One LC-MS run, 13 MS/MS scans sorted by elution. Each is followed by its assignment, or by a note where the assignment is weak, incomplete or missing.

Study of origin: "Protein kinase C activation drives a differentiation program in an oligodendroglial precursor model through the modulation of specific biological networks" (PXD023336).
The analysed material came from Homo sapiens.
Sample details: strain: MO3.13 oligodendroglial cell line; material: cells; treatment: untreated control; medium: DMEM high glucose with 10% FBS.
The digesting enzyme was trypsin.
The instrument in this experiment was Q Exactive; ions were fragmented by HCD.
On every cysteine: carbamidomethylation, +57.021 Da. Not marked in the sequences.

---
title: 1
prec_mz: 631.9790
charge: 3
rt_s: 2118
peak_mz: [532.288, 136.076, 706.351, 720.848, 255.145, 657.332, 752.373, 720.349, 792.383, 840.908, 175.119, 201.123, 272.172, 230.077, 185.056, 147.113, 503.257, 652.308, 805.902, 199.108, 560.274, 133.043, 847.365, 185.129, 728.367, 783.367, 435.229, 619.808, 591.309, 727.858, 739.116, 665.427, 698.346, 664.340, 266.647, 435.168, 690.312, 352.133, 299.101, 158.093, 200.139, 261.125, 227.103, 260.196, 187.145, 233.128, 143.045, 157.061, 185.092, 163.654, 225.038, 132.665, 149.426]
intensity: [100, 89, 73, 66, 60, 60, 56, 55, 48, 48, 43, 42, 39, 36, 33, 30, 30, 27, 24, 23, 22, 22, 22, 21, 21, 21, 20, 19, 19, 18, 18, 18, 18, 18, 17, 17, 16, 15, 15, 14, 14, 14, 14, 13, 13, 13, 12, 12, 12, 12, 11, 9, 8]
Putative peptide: GGVPEEARPALCPGPSGSR, strong
Formula: C78H128N26O27S
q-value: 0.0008
Protein's organism: Homo sapiens
Peak labels: immonium C(cam) 133.043, y1-17 158.093, y1 175.119, y5 503.257, y6 560.274, y7 657.332, y14^2 727.858, y15^2 792.383, y16^2 840.908

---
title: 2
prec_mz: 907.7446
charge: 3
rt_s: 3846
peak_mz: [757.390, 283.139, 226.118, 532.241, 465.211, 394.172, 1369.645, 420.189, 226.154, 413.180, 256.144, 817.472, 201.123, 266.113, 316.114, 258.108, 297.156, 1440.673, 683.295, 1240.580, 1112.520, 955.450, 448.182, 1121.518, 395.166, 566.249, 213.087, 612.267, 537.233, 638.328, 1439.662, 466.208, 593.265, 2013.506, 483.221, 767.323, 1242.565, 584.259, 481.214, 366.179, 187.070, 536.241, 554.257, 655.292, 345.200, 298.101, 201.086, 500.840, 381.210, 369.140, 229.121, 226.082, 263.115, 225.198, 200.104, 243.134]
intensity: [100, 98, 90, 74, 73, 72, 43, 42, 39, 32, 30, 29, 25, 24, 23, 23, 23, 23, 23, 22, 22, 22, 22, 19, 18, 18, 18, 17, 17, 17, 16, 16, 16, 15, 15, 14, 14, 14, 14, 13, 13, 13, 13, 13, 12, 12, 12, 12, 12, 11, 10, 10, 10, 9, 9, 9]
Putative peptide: EGPQAAGEELGNEAGAGAMSHPKPWET, strong
Formula: C115H173N33O42S
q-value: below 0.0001
Protein's organism: Homo sapiens
Peak labels: b2 187.070, int AAG 200.104, int AGE 258.108, b3-18 266.113, int GPQ 283.139, int PQA 297.156, int GEE 316.114, b4-18 394.172, int PWE 413.180, b5-18 465.211, b5 483.221, y4 532.241, b6-18 536.241, b6-17 537.233, b6 554.257, b7-18 593.265, int PKPWE 638.328, y6 757.390, y9 1112.520, y11 1240.580, y14 1439.662, y14 13C 1440.673

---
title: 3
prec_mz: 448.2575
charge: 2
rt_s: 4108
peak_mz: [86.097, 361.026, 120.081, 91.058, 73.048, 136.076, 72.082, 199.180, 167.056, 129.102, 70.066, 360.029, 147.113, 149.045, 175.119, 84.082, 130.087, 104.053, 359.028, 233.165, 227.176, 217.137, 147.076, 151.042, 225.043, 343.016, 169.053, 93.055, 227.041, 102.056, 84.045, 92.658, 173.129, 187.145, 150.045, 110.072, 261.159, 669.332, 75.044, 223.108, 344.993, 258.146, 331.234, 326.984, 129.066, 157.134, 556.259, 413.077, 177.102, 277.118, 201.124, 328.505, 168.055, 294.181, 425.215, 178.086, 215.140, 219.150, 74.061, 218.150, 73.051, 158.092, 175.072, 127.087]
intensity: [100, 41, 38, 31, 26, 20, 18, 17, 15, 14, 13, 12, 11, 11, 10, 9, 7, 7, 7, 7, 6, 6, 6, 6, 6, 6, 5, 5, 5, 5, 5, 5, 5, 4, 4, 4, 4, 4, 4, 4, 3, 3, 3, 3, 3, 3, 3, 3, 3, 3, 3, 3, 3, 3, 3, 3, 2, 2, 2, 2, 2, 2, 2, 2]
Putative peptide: LLLMSYR, strong
Formula: C41H70N10O10S
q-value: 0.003
Protein's organism: Homo sapiens
Peak labels: immonium L/I 86.097, immonium M 104.053, immonium Y 136.076, y1-17 158.092, y1 175.119, a2 199.180, b2 227.176, y3 425.215, y4 556.259

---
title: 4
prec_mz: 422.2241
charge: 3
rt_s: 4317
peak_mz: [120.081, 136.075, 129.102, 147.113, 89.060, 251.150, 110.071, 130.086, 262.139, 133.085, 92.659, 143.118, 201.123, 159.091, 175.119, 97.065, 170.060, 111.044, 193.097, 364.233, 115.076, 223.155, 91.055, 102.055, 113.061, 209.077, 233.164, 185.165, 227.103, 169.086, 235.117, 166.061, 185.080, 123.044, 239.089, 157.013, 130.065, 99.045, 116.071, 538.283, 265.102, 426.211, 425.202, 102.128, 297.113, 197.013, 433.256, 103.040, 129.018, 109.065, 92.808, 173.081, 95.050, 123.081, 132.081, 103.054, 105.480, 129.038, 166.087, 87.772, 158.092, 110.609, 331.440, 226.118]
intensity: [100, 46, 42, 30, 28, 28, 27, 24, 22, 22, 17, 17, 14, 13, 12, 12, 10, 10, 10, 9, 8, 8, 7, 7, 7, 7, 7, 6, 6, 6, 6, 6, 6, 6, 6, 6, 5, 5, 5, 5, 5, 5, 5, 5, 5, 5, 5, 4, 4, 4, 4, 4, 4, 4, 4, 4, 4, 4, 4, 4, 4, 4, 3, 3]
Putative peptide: LHISEFLYDK, very strong
Formula: C60H89N13O17
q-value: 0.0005
Protein's organism: Homo sapiens
Peak labels: immonium E 102.055, immonium H 110.071, immonium F 120.081, y1-18 129.102, y1-17 130.086, immonium Y 136.075, y1 147.113, int IS 201.123, a2 223.155, b2 251.150, y2 262.139, b3 364.233, y3 425.202, b4-18 433.256, y4 538.283

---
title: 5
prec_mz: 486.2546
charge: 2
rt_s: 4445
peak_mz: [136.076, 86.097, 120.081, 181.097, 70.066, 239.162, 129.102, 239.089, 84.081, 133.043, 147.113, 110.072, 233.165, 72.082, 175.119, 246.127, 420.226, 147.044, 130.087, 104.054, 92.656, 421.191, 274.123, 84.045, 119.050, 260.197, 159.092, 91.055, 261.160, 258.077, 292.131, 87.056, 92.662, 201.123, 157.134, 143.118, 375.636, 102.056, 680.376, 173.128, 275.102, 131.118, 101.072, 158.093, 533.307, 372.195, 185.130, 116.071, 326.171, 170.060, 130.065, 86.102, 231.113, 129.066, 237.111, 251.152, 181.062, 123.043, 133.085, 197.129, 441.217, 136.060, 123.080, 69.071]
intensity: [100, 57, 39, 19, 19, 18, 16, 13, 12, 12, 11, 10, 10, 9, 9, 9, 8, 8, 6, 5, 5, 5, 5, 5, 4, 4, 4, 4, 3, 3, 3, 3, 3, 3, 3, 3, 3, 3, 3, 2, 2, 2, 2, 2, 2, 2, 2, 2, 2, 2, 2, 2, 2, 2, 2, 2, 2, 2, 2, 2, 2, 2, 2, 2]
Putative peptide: YQFLCLK, very strong
Formula: C46H70N10O11S
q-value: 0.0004
Protein's organism: Homo sapiens
Peak labels: immonium Q-17 84.045, immonium K-17 84.081, immonium L/I 86.097, immonium Q 101.072, immonium F 120.081, y1-18 129.102, y1-17 130.087, immonium C(cam) 133.043, immonium Y 136.076, y1 147.113, int FL-28 233.165, y2 260.197, int FL 261.160, b2-18 274.123, b2-17 275.102, b2 292.131, y3 420.226, b3-18 421.191, y4 533.307, y5 680.376

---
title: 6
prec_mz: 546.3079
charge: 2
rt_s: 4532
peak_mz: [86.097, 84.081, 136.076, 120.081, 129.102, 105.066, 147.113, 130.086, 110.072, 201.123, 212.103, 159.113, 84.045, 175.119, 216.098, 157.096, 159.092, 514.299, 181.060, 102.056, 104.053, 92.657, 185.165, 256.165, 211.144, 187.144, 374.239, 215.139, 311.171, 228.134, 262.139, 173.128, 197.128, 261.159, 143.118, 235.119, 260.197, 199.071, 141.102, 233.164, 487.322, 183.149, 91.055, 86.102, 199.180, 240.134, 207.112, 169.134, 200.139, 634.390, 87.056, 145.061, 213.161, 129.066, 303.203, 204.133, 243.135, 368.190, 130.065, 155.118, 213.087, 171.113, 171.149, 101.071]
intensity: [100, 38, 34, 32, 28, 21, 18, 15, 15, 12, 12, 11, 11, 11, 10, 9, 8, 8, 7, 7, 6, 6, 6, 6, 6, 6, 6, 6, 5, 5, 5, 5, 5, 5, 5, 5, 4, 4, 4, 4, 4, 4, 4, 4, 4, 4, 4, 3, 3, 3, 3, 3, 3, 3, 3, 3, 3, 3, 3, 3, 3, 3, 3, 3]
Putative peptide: SQEIFLNLK, very strong
Formula: C50H82N12O15
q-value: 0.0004
Protein's organism: Homo sapiens
Peak labels: immonium E-18 84.045, immonium K-17 84.081, immonium L/I 86.097, immonium N 87.056, immonium Q 101.071, immonium E 102.056, immonium F 120.081, y1-18 129.102, y1-17 130.086, y1 147.113, b2-17 199.071, b2 216.098, y2 260.197, y3 374.239, y4 487.322, y5 634.390

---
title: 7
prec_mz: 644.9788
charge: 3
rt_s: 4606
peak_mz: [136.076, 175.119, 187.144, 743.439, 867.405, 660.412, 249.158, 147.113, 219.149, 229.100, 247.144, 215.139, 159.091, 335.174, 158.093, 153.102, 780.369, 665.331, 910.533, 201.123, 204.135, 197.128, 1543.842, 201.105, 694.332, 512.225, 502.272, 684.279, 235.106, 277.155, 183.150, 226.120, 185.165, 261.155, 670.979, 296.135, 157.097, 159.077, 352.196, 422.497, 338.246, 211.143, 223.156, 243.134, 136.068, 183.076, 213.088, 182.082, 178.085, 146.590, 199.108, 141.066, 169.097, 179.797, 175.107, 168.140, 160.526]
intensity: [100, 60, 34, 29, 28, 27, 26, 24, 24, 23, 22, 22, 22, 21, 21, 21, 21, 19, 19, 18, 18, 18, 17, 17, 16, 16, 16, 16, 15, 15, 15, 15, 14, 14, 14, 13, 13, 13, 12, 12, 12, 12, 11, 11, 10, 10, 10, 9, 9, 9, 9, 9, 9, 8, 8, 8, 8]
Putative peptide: THLCIAQELSDYAAQGR, strong
Formula: C81H129N25O28S
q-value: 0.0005
Protein's organism: Homo sapiens
Peak labels: immonium Y 136.076, y1-17 158.093, y1 175.119, b3 352.196, y5 502.272, b4 512.225, y6 665.331, y7 780.369, y8 867.405

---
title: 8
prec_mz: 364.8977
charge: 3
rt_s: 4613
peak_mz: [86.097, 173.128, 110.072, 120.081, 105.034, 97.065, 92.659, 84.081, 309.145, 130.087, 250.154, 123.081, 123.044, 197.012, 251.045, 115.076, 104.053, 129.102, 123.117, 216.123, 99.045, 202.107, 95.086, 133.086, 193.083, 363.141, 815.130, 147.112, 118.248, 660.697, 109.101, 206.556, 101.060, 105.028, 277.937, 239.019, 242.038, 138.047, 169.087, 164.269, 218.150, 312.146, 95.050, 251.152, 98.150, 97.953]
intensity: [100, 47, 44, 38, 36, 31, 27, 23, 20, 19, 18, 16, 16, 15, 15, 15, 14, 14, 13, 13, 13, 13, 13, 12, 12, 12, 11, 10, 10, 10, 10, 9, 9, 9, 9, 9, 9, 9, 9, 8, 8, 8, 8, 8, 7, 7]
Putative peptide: KKVSYVQLK, moderate
Peak labels: immonium K-17 84.081, immonium L/I 86.097, b2^2 129.102, y1-17 130.087, y1 147.112

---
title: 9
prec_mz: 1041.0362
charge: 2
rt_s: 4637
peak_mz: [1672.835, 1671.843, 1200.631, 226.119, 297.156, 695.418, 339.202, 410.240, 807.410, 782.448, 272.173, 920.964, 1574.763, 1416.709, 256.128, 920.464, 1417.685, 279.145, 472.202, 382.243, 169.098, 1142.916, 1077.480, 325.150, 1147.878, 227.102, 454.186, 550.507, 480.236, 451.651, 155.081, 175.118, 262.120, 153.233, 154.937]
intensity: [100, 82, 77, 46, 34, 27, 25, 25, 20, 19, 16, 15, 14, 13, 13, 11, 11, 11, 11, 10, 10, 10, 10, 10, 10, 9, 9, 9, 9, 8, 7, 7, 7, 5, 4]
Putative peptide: APQLPGTSEPSAYSPGGLVPR, very strong
Formula: C92H145N25O30
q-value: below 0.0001
Protein's organism: Homo sapiens
Peak labels: int PG 155.081, b2 169.098, y1 175.118, int PQ 226.119, int EP 227.102, int PGT 256.128, y2 272.173, b3-18 279.145, b3 297.156, int PQL 339.202, a4 382.243, b4 410.240, int PGTSE 472.202, y7 695.418, y8 782.448, y12 1200.631, y14 1416.709, y16 1574.763, y17 1671.843, y17 13C 1672.835

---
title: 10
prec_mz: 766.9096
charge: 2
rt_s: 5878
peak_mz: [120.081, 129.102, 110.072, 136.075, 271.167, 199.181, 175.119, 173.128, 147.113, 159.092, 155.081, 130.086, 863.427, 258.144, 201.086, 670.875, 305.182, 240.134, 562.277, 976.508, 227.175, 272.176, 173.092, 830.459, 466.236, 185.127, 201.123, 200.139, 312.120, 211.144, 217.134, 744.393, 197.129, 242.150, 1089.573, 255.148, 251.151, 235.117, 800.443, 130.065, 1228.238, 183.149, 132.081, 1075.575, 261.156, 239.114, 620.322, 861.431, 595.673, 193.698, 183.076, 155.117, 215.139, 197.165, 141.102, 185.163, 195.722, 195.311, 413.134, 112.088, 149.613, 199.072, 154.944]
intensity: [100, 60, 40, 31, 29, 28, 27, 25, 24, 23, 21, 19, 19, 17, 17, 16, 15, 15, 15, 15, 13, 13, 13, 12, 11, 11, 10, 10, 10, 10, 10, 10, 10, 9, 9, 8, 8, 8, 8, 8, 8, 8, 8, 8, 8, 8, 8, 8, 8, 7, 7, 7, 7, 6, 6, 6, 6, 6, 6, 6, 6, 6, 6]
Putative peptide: KEWLLGMLGAESAK, strong
Formula: C69H113N17O20S
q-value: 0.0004
Protein's organism: Homo sapiens
Peak labels: y1-18 129.102, y1-17 130.086, y1 147.113, immonium W 159.092, y2-18 200.139, y2-17 201.123, b2-18 240.134, b2 258.144, y3 305.182, y6 562.277, y9 863.427, y10 976.508

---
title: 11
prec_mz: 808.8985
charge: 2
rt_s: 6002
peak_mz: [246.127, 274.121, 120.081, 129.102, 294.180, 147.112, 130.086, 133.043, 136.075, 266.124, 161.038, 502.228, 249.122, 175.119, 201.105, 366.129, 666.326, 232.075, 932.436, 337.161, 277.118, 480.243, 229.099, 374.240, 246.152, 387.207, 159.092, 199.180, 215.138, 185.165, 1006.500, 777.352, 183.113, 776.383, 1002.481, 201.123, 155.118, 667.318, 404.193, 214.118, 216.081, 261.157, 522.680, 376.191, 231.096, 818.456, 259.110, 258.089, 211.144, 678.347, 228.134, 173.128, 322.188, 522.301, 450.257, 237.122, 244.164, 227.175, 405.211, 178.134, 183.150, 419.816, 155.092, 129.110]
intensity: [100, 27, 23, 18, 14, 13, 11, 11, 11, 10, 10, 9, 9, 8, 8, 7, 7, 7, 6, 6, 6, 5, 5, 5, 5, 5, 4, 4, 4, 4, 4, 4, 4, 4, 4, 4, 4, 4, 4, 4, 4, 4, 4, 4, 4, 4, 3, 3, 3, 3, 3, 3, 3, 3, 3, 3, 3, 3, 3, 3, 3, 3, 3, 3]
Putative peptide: CILDLAHQWGEFK, very strong
Formula: C74H109N19O20S
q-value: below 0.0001
Protein's organism: Homo sapiens
Peak labels: immonium F 120.081, y1-18 129.102, y1-17 130.086, a1 133.043, y1 147.112, immonium W 159.092, int IL-28 199.180, int IL 227.175, a2 246.127, int EF-28 249.122, int HQ 266.124, b2 274.121, int EF 277.118, y2 294.180, int LAH 322.188, int AHQ 337.161, b3 387.207, y3-18 405.211, y4 480.243, b4 502.228, y5 666.326, y6-18 776.383, y6-17 777.352, y8 1002.481

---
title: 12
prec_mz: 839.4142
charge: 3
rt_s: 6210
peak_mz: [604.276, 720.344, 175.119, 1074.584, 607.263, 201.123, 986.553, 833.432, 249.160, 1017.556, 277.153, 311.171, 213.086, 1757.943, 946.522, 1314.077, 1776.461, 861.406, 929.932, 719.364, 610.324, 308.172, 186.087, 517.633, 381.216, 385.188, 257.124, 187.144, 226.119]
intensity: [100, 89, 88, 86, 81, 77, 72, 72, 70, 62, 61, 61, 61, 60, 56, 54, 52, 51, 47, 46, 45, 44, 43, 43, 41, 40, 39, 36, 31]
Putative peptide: GIHNFESIEDATNAALLLCNTGR, strong
Formula: C106H170N32O37S
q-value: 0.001
Protein's organism: Homo sapiens
Peak labels: y1 175.119, int NAA 257.124, b3 308.172, y5 607.263, y6 720.344, y7 833.432, y8 946.522, y9 1017.556

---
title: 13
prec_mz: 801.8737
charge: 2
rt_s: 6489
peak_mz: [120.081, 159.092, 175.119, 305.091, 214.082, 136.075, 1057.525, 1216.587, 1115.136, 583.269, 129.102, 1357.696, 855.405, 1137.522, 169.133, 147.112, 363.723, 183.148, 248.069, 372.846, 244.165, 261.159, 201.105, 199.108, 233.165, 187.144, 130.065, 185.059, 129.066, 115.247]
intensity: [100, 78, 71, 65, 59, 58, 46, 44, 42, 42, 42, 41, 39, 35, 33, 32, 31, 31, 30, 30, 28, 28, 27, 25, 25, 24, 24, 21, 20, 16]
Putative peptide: SCGIQDIFVFCTR, strong
Formula: C69H107N19O21S2
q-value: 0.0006
Protein's organism: Homo sapiens
Peak labels: immonium F 120.081, y1 175.119, b2 248.069, b3 305.091, y4 583.269, y8 1057.525